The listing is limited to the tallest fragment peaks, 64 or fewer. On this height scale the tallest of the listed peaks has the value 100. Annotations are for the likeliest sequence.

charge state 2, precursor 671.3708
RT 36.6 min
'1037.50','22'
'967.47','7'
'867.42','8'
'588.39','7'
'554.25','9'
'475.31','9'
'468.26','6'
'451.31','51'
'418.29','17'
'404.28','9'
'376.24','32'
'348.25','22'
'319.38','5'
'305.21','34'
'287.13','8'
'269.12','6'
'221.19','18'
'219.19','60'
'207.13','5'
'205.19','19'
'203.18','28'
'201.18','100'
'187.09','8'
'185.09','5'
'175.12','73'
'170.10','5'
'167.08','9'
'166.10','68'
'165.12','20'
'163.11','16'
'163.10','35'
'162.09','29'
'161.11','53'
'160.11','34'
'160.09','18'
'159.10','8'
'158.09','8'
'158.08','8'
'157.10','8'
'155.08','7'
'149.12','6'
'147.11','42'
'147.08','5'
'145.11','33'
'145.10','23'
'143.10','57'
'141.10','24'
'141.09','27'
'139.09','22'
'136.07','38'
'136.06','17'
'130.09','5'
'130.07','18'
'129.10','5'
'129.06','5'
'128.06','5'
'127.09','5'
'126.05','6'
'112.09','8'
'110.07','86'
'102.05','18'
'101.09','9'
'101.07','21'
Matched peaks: [(175.12, "y1 +R"), (554.25, "y4 +SYE"), (867.42, "y7 +IAE"), (376.24, "b1 +(+304.21)-A"), (475.31, "b2 +V"), (588.39, "b3 +I"), (158.09, "y1-NH3"), (287.13, "y2-NH3"), (269.12, "y4-NH3^2+"), (348.25, "a1"), (102.05, "E immonium"), (112.09, "R-NH3 immonium"), (136.07, "Y immonium")]
Best candidate: (+304.21)-AVIAESYER - 0.50
Precursor neutral mass: 1340.727 Da

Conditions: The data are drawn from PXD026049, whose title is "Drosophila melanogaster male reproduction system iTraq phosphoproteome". Taxonomy: Drosophila melanogaster. The sample: material: male reproductive system (testis, accessory gland, ejaculatory duct, ejaculatory bulb); extract: TiO2 phosphopeptide enrichment; mixed conditions: Wolbachia wMel-infected and uninfected males, 3 replicates each. The proteins underwent trypsin digestion. Fragment spectra were generated by HCD and measured on Q Exactive HF.